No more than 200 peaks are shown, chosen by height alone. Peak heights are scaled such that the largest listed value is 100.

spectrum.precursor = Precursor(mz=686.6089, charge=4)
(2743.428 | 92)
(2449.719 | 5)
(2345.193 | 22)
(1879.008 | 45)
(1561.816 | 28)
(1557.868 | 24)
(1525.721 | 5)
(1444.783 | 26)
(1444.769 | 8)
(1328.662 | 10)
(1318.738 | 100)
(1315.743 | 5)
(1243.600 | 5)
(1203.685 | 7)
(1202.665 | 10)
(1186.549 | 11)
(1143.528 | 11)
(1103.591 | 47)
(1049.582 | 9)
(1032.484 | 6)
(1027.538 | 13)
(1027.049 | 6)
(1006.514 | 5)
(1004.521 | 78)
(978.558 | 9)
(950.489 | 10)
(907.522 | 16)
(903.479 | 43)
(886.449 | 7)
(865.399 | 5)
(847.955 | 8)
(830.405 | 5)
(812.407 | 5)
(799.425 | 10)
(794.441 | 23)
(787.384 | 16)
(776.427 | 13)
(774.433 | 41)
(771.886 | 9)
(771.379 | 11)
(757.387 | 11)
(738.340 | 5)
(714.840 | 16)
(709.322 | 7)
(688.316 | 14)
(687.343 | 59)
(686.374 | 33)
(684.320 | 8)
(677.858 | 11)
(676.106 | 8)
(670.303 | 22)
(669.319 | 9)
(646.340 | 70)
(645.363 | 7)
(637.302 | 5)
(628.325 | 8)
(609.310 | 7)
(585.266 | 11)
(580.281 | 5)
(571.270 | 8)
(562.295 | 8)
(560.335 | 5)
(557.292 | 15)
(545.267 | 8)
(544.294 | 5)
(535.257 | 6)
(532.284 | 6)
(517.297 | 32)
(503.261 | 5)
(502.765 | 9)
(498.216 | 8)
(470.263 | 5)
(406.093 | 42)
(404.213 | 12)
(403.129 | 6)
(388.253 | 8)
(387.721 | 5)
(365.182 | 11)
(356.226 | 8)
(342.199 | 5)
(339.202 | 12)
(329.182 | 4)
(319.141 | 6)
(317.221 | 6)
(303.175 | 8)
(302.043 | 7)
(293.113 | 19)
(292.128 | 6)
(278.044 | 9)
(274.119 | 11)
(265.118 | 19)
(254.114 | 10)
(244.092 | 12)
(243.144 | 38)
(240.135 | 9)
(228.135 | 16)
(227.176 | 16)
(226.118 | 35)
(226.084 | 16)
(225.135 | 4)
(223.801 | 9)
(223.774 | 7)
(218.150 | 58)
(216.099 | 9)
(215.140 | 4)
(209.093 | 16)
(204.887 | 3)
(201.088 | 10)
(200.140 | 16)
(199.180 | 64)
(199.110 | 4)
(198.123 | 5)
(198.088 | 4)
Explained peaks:
- y2, 218.150
- y3, 317.221
- y4, 388.253
- y5, 517.297
- y6, 646.340
- y7, 774.433
- y7^2+, 387.721
- y8, 903.479
- y9, 1004.521
- y9^2+, 502.765
- y10, 1103.591
- y11, 1202.665
- y12, 1315.743
- y13, 1444.783
- y14, 1557.868
- y15^2+, 847.955
- y17, 1879.008
- y19^2+, 1027.049
- y21, 2345.193
- b2, 228.135
- b4, 562.295
- b7, 865.399
- b10, 1186.549
- b12^2+, 714.840
- b13^2+, 771.379
- y6-18, 628.325
- y8-17, 886.449
- b4-18, 544.294
- b4-17, 545.267
- b10-17^2+, 585.266
- b14-17^2+, 812.407
- a2, 200.140
- int. ELV, 342.199
- b13^2+ isotope, 771.886
Ranking:
  INK(carb)YESSPSHIELVVTEKEEAVAK 30%
  (carb)-INKYESSPSHIELVVTEKEEAVAK 30%
Positional isomers that this scan does not fully resolve.

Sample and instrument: Species of origin: Saccharomyces cerevisiae. Sample conditions: material: cell lysate; extract: GFP-Trap immunoprecipitate. The digest was prepared with trypsin. Data were collected on Q Exactive HF. Where isotope peaks gave a fragment's charge, it was converted to its singly charged m/z.